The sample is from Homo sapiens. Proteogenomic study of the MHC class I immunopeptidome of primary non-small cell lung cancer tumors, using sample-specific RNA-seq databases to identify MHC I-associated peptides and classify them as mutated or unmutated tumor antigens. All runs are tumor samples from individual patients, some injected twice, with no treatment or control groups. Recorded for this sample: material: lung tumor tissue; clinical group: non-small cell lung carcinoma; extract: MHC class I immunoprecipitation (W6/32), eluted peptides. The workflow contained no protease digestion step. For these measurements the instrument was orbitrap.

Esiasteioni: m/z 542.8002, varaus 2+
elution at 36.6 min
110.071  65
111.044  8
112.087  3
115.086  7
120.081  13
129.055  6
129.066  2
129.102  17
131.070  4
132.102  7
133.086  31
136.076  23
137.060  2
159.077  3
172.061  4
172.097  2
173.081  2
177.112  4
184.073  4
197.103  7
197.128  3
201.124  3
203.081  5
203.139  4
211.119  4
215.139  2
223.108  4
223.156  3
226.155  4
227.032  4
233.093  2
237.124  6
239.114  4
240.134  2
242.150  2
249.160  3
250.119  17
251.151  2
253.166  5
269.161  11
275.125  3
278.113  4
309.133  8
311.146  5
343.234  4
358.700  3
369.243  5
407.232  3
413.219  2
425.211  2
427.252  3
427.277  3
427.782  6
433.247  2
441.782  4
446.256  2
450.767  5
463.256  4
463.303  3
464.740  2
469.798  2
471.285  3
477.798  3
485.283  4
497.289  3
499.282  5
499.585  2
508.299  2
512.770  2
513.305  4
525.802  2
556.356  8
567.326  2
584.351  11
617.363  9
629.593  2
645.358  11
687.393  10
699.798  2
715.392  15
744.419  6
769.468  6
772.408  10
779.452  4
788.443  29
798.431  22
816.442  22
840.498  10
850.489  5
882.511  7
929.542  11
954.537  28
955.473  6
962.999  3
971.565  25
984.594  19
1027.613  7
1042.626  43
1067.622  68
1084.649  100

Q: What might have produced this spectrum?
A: IRSQVMTHL (99%)

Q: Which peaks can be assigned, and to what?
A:
132.102: y1
269.161: y2
485.283: b4
584.351: b5
715.392: b6
816.442: b7
251.151: y2-H2O
253.166: b2-NH3
567.326: b5-NH3
798.431: b7-H2O
556.356: a5
687.393: a6
788.443: a7
110.071: imm. H
112.087: imm. R-NH3